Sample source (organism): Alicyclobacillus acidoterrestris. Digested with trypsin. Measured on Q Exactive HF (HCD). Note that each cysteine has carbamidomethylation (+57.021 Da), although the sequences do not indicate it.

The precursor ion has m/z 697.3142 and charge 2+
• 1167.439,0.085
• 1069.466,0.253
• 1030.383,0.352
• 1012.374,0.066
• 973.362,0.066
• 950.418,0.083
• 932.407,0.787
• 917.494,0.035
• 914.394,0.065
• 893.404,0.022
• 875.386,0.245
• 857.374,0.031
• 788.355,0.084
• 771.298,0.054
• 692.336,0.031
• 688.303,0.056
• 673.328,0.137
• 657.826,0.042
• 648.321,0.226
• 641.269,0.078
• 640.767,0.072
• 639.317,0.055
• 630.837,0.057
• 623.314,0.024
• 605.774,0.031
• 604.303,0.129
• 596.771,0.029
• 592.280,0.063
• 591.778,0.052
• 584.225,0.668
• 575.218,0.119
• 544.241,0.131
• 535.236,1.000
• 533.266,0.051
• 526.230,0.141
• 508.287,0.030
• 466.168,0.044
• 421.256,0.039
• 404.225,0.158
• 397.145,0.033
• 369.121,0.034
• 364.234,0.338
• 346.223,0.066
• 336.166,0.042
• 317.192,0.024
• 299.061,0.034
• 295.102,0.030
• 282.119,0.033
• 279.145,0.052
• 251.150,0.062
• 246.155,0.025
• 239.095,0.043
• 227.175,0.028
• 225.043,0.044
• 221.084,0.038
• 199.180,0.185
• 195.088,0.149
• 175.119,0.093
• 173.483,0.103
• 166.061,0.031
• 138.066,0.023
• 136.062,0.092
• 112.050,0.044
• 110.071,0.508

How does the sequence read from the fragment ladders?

The precursor's neutral mass is 1392.614 Da, given m/z 697.3142 and charge 2+.

y series from the C-terminal end, starting value H2O + H+ (19.018):
y1 175.119: +156.101 = R
y2 246.155: +71.036 = A
y3 317.192: +71.037 = A
y4 404.225: +87.033 = S
y5 533.266: +129.041 = E
y6 604.303: +71.037 = A
y7 771.298: +166.995 = S(+79.97)
y9 973.362: +202.064 = possibly A + M, or D + S (order not shown)
y10 1030.383: +57.021 = G
y11 1167.439: +137.056 = H
How far from the last y ion to MH+? 226.18 = tentatively L/I + L/I

Stepping through the b ions from the N-terminus, beginning from a proton (1.007):
b2 227.175: +226.168 = tentatively L/I + L/I
b3 364.234: +137.059 = H
b4 421.256: +57.022 = G
b5 508.287: +87.031 = S
b6 623.314: +115.027 = D

That gives <gap 226.168>HGSDS[+79.9663]AESAAR; these steps do not settle the rest.

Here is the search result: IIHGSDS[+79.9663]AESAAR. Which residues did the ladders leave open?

226.168 = II (calculated 226.168)
Peptide mass: 1392.603 Da (calculated).

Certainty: 0.99
Peak labels: 110.071 -> imm H, 175.119 -> y1, 195.088 -> internal HG, 199.180 -> a2, 227.175 -> b2, 246.155 -> y2, 251.150 -> internal IH, 282.119 -> internal HGS, 317.192 -> y3, 346.223 -> b3-H2O, 364.234 -> b3, 397.145 -> internal HGSD, 404.225 -> y4, 421.256 -> b4, 508.287 -> b5, 533.266 -> y5, 535.236 -> y11-H3PO4²⁺, 575.218 -> y11-H2O²⁺, 584.225 -> y11²⁺, 591.778 -> y12-H3PO4²⁺, 592.280 -> y12-H3PO4²⁺ 13C, 604.303 -> y6, 623.314 -> b6, 640.767 -> y12²⁺, 641.269 -> y12²⁺ 13C, 648.321 -> p-H3PO4²⁺, 673.328 -> y7-H3PO4, 688.303 -> p-H2O²⁺, 692.336 -> b7-H3PO4, 771.298 -> y7, 788.355 -> y8-H3PO4, 875.386 -> y9-H3PO4, 932.407 -> y10-H3PO4, 973.362 -> y9, 1012.374 -> y10-H2O, 1030.383 -> y10, 1069.466 -> y11-H3PO4, 1167.439 -> y11